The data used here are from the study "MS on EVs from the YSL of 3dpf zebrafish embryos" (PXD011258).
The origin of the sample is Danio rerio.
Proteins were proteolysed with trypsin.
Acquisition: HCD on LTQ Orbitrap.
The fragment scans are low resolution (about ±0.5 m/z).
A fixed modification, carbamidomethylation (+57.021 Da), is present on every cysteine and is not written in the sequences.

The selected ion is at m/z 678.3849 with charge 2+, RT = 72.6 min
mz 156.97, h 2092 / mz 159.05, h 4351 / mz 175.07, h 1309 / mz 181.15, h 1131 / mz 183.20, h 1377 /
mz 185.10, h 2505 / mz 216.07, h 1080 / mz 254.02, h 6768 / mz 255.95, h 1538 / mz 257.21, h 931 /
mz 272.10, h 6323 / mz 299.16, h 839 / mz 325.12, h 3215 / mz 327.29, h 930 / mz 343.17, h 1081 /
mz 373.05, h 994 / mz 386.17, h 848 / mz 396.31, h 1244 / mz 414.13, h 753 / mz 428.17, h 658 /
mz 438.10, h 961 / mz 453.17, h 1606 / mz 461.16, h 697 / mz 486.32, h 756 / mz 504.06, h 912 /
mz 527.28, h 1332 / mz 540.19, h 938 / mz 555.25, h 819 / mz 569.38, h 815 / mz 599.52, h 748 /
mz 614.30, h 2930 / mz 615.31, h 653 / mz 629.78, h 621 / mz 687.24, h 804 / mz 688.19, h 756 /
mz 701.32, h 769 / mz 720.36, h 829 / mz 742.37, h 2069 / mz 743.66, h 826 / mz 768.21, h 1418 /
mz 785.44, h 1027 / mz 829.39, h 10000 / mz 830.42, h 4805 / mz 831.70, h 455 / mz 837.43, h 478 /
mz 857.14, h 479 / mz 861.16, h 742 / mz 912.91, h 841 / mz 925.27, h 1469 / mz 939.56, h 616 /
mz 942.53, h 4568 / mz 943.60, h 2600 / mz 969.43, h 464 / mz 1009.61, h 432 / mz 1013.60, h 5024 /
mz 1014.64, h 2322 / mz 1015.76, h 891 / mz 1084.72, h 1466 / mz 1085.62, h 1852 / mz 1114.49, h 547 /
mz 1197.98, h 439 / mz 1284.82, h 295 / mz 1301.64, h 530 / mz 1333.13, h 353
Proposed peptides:
#1 ASLAAISQQLTPR | 99%
Elemental formula: C58H102N18O19
Precursor mass error: -1.2 ppm
Matched intensity: 65%
Backbone bonds with an ion: 8 of 12
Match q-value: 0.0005
Protein: Talin-1 isoform X1 (tln1, A0A8M2B1K5)
Position in protein: 1696-1708
Neutral mass: 1354.755 Da
Ions assigned:
mz 156.97, h 2092, assignment y1-H2O / mz 159.05, h 4351, assignment b2 / mz 175.07, h 1309, assignment y1 / mz 181.15, h 1131, assignment ? / mz 183.20, h 1377, assignment ? /
mz 185.10, h 2505, assignment ? / mz 216.07, h 1080, assignment ? / mz 254.02, h 6768, assignment b3-H2O or y2-H2O / mz 255.95, h 1538, assignment ? / mz 257.21, h 931, assignment ? /
mz 272.10, h 6323, assignment y2 or b3 / mz 299.16, h 839, assignment ? / mz 325.12, h 3215, assignment b4-H2O / mz 327.29, h 930, assignment ? / mz 343.17, h 1081, assignment b4 /
mz 373.05, h 994, assignment y3 / mz 386.17, h 848, assignment a5 / mz 396.31, h 1244, assignment b5-H2O / mz 414.13, h 753, assignment b5 / mz 428.17, h 658, assignment ? /
mz 438.10, h 961, assignment ? / mz 453.17, h 1606, assignment ? / mz 461.16, h 697, assignment ? / mz 486.32, h 756, assignment y4 / mz 504.06, h 912, assignment ? /
mz 527.28, h 1332, assignment b6 / mz 540.19, h 938, assignment ? / mz 555.25, h 819, assignment ? / mz 569.38, h 815, assignment ? / mz 599.52, h 748, assignment y11++ /
mz 614.30, h 2930, assignment y5 or b7 / mz 615.31, h 653, assignment ? / mz 629.78, h 621, assignment ? / mz 687.24, h 804, assignment ? / mz 688.19, h 756, assignment ? /
mz 701.32, h 769, assignment ? / mz 720.36, h 829, assignment ? / mz 742.37, h 2069, assignment y6 or b8 / mz 743.66, h 826, assignment ? / mz 768.21, h 1418, assignment ? /
mz 785.44, h 1027, assignment ? / mz 829.39, h 10000, assignment y7 / mz 830.42, h 4805, assignment y7 13C / mz 831.70, h 455, assignment ? / mz 837.43, h 478, assignment ? /
mz 857.14, h 479, assignment ? / mz 861.16, h 742, assignment ? / mz 912.91, h 841, assignment ? / mz 925.27, h 1469, assignment ? / mz 939.56, h 616, assignment ? /
mz 942.53, h 4568, assignment y8 / mz 943.60, h 2600, assignment y8 13C / mz 969.43, h 464, assignment ? / mz 1009.61, h 432, assignment ? / mz 1013.60, h 5024, assignment y9 /
mz 1014.64, h 2322, assignment y9 13C / mz 1015.76, h 891, assignment ? / mz 1084.72, h 1466, assignment y10 or b11 / mz 1085.62, h 1852, assignment ? / mz 1114.49, h 547, assignment ? /
mz 1197.98, h 439, assignment ? / mz 1284.82, h 295, assignment y12 / mz 1301.64, h 530, assignment ? / mz 1333.13, h 353, assignment ?